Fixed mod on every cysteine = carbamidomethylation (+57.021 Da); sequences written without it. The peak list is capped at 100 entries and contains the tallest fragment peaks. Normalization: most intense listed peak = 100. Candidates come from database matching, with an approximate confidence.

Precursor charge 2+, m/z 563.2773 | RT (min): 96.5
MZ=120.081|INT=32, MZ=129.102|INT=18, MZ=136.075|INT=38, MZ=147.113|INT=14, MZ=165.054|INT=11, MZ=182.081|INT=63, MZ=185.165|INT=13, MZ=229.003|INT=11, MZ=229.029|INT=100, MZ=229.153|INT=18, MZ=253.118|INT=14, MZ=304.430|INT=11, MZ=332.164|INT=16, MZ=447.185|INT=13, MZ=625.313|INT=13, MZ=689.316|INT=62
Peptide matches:
- M[Oxidation]ALDIEIAAY (confidence 99%)
Chemical formula: C50H80N10O17S
Calculated monoisotopic mass: 1124.5424 Da
Mass error: -2.1 ppm
Matched intensity: 49%
Cleavages seen: 5 of 9
Precursor neutral mass: 1124.540 Da
Marked peaks: Y immonium at 136.075; y1+ at 182.081; y2+ at 253.118; b3+ at 332.164; b4+ at 447.185; b6-CH4SO+ at 625.313; b6+ at 689.316

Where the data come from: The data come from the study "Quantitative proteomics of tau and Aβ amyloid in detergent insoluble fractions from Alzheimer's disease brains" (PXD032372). The sample was prepared from Homo sapiens. Experimental condition: material: frontal cortex; clinical group: Alzheimer's disease. Proteins were cut into peptides with trypsin. Instrument: Orbitrap Eclipse, HCD.